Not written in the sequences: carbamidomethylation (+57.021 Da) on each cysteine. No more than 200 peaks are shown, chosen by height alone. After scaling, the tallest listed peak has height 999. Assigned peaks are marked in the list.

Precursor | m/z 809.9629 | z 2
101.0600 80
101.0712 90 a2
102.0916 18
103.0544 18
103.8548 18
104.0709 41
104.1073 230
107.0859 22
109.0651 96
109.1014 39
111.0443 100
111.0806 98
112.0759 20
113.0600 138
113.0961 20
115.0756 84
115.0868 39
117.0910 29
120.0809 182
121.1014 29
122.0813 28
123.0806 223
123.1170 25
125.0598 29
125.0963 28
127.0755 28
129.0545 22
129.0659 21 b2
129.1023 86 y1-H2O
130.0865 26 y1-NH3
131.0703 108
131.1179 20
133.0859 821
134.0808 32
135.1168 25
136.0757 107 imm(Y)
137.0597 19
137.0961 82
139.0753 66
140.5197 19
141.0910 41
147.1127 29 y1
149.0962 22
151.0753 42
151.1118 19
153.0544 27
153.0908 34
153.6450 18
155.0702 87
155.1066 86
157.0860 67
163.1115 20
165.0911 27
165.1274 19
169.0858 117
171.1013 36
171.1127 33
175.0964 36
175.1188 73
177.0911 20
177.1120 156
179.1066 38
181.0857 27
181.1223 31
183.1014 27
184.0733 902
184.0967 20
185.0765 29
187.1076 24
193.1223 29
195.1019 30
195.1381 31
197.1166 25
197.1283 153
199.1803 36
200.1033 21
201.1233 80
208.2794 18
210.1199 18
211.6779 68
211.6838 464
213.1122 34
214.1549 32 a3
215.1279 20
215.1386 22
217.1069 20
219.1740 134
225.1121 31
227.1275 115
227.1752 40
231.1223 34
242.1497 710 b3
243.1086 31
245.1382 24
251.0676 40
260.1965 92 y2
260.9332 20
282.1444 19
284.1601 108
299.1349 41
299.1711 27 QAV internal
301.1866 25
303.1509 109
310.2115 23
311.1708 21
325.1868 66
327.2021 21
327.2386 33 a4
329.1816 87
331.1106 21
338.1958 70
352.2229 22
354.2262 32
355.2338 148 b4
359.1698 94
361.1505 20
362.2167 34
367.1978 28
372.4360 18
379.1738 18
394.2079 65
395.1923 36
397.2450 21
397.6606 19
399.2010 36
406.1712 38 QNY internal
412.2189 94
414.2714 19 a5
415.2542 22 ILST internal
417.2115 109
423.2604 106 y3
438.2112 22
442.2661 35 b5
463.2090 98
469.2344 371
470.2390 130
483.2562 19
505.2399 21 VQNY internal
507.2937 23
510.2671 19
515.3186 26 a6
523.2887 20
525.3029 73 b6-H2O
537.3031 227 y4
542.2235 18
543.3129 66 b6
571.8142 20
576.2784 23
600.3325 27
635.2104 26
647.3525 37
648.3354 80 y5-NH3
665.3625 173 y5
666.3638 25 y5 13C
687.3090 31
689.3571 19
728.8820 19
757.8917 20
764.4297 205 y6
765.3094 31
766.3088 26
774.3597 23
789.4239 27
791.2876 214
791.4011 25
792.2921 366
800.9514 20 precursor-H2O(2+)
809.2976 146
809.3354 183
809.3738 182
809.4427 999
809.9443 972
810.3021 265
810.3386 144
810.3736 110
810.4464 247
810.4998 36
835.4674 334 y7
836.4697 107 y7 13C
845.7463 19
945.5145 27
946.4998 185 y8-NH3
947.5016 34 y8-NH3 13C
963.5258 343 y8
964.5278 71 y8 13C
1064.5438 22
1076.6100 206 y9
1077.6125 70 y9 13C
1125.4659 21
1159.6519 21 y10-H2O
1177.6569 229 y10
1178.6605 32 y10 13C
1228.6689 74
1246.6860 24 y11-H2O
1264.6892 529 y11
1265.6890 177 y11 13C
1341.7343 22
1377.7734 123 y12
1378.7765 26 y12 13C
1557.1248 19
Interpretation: GAILSTLQAVQNYLK, 99%
Molecular formula: C73H123N19O22 | Precursor mass error: +1.4 ppm | Bond coverage: 13 of 14 | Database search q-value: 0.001 | Source protein: Apolipoprotein B (APOB, A0A8V0XV56)

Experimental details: The sample: material: paint reconstruction (mock-up). Protease used: trypsin. How were the ions fragmented? By HCD.